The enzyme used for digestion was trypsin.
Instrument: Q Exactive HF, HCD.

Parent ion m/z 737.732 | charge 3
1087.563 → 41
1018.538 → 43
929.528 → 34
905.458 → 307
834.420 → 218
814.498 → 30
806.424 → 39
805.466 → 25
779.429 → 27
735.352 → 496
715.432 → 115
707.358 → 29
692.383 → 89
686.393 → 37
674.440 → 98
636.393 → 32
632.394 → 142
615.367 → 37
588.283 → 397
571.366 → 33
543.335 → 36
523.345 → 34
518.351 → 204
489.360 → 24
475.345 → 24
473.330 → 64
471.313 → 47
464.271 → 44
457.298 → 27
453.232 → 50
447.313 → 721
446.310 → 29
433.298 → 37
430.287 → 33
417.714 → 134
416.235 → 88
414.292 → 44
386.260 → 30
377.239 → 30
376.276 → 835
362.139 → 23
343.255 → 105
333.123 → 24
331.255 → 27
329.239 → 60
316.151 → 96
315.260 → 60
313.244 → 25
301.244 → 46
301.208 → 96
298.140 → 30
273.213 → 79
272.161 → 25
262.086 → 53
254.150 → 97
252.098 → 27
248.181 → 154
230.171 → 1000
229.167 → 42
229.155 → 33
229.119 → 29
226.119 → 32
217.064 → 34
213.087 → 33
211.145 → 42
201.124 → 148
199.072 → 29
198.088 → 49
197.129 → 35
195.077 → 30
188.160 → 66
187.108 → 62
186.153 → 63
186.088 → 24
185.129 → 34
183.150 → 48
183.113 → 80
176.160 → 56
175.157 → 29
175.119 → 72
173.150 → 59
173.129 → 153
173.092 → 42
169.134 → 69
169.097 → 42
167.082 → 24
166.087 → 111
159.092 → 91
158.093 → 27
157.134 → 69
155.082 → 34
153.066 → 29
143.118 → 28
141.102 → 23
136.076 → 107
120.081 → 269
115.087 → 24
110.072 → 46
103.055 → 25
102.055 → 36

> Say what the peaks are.
y1: 376.276
y2: 447.313
y3: 518.351
y4: 632.394
y5: 779.429
b1: 301.208
b2: 416.235
b4: 588.283
b5: 735.352
b6: 834.420
b7: 905.458
b8: 1018.538
y2-NH3: 430.287
y4-NH3: 615.367
y5-CH4SO: 715.432
y6-CH4SO: 814.498
y7-CH4SO: 929.528
b9-H2O: 1087.563
a1: 273.213
a5: 707.358
a6: 806.424
int(AI-CO): 157.134
int(NA-CO): 158.093
int(IS-CO): 173.129
int(IS-H2O): 183.113
int(AI): 185.129
int(NA): 186.088
int(IS): 201.124
int(LD): 229.119
int(AIS-H2O): 254.150
int(M[Oxidation]N): 262.086
int(AIS): 272.161
int(SLD-H2O): 298.140
int(SLD): 316.151
int(M[Oxidation]NA): 333.123
int(DVM[Oxidation]): 362.139
immonium F: 120.081
cleaved tag: 230.171

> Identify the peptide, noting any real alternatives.
[TMT6plex]-ADGDFVAISLDVM[Oxidation]NAAK[TMT6plex]
Estimated confidence: 99%
Other possibilities: none close

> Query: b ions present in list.
b1, b2, b4, b5, b6, b7 and b8.

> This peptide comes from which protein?
Glucosamine/galactosamine-6-phosphate isomerase domain-containing protein (EHUX00137_LOCUS38008, A0A7S3TI07), residues 207 to 223 (other genes whose proteins hold it: 2).

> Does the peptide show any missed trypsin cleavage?
Missed cleavages: none.